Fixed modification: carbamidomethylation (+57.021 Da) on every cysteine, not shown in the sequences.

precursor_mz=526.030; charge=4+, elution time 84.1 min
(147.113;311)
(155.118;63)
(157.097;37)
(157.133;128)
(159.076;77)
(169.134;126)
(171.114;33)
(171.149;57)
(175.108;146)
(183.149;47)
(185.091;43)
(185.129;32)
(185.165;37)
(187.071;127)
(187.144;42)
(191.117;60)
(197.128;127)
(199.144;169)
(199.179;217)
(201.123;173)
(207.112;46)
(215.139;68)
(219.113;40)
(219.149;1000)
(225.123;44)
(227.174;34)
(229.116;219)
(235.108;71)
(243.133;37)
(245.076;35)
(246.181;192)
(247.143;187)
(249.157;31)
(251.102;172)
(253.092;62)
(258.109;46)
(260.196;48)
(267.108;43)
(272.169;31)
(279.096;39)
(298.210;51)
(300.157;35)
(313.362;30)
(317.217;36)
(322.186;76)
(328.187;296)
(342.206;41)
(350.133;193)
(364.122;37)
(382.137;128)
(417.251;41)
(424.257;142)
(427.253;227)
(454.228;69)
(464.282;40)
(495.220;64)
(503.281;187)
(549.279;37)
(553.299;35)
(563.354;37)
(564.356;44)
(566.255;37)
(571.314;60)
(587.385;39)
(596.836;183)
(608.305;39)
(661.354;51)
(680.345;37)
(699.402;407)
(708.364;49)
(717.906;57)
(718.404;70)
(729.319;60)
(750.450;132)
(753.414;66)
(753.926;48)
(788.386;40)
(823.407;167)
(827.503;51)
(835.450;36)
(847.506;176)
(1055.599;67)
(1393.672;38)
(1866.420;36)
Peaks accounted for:
147.113: y1
219.149: a2
243.133: y5-H2O++
246.181: y2
247.143: b2
258.109: int(GAE)
300.157: int(AEV)
350.133: int(ADY)
364.122: int(EHD-H2O)
382.137: int(EHD)
454.228: int(PVGAE)
495.220: int(LEHD)
503.281: y5
553.299: int(PVGAEV)
596.836: y11++
661.354: y12++
699.402: y7
717.906: y13++
718.404: y13++ 13C
753.414: y14++
753.926: y14++ 13C
827.503: y8
1055.599: y10
Proposed peptide: FVADYALEHDIKPVGAEVK
Confidence: 99%
Calculated mass: 2100.0892 Da
Share of listed intensity explained: 42%
Bonds covered: 11 of 18
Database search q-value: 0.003
Precursor neutral mass: 2100.091 Da
Stretches of unproven order: F1-V2, A3-Y5, D10-I11, P13-V14, G15-E17

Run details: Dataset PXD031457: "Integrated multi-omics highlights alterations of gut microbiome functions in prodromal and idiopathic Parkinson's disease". Protein cleavage by trypsin. MS instrument: Q Exactive HF.